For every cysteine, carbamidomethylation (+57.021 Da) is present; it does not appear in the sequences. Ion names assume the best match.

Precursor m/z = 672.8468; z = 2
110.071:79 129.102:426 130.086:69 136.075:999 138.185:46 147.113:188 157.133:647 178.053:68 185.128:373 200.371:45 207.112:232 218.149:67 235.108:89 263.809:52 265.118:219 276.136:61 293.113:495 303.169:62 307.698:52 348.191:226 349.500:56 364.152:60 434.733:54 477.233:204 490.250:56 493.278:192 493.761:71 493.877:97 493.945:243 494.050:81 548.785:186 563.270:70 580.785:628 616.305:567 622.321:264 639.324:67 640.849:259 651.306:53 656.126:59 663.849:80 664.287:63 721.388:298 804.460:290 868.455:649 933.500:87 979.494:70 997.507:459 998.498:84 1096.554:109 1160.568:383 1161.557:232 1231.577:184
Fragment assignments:
147.11 y1 +K
218.15 y2 +A
493.28 y4 +M(ox)K
622.32 y5 +E
721.39 y6 +V
868.46 y7 +F
434.73 y7^2
997.51 y8 +E
1160.57 y9 +Y
580.79 y9^2
616.31 y10^2 +A
185.13 b2 +IA
348.19 b3 +Y
477.23 b4 +E
129.10 y1-H2O
130.09 y1-NH3
804.46 y7-CH4SO
933.50 y8-CH4SO
979.49 y8-H2O
490.25 y8-H2O^2
548.79 y9-CH4SO^2
157.13 a2
640.85 p-CH4SO^2
207.11 internal-AY-CO
235.11 internal-AY
265.12 internal-YE-CO
276.14 internal-M(ox)K
293.11 internal-YE
364.15 internal-AYE
136.08 Y immonium
Shortlist:
1. IAYEFVEM(ox)KAK [0.99]
Modifications: oxidation on M8; Formula: C62H97N13O18S; Theoretical neutral mass: 1343.6795 Da; Bond coverage: 9 of 10; Species: Homo sapiens; Measured neutral mass: 1343.679 Da; Residues the ladder does not order: M8-K9

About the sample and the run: Sample organism: Homo sapiens. The study asks which proteins released by acute myeloid leukemia blasts, either as soluble secreted factors or in extracellular vesicles such as exosomes, might mediate apoptosis resistance as measured by the Anti-Apoptotic Index. This part holds 10 runs in two series (A and B, five each). Recorded for this sample: clinical group: acute myeloid leukemia; method: Q Exactive LC-MS/MS. Protease for the digest: trypsin. How were the ions fragmented? By HCD.